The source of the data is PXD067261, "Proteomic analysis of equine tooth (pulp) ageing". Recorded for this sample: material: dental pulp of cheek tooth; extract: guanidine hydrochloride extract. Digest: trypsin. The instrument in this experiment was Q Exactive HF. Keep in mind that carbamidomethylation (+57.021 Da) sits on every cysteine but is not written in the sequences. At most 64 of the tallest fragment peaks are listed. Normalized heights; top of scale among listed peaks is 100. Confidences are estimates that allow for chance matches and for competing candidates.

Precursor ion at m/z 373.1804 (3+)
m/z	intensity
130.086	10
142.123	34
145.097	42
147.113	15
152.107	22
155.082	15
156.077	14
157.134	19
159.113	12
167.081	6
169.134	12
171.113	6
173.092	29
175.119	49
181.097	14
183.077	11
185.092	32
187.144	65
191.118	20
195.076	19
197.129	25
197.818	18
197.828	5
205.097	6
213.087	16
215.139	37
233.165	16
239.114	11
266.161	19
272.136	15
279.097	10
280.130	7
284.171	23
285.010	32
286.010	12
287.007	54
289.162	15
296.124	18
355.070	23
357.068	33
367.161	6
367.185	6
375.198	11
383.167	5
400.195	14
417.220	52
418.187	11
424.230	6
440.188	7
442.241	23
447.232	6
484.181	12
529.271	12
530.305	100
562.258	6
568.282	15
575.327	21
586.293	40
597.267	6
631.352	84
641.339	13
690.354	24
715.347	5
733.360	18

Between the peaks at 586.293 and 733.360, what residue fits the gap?
Spacing 147.067 -> phenylalanine (F), residue mass 147.068.

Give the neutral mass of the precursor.
(m/z − 1.00728) × 3 = 1116.519 Da.

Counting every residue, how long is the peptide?
The peptide is 11 residues long.

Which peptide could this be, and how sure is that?
DPTAFGSGTHK
Posterior probability: 0.99

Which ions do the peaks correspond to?
130.09 y1-NH3
147.11 y1
185.09 a2
195.08 b2-H2O
213.09 b2
266.16 y2-H2O
284.17 y2
296.12 b3-H2O
367.16 b4-H2O
367.19 y7++
424.23 y4-H2O
442.24 y4
529.27 y5
568.28 y6-H2O
586.29 y6
715.35 y7-H2O
733.36 y7

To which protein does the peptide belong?
Hyaluronan and proteoglycan link protein 1 (HAPLN1, Q28381), residues 66 to 76.

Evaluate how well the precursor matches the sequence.
The expected m/z is 373.1806, making the error -0.6 ppm.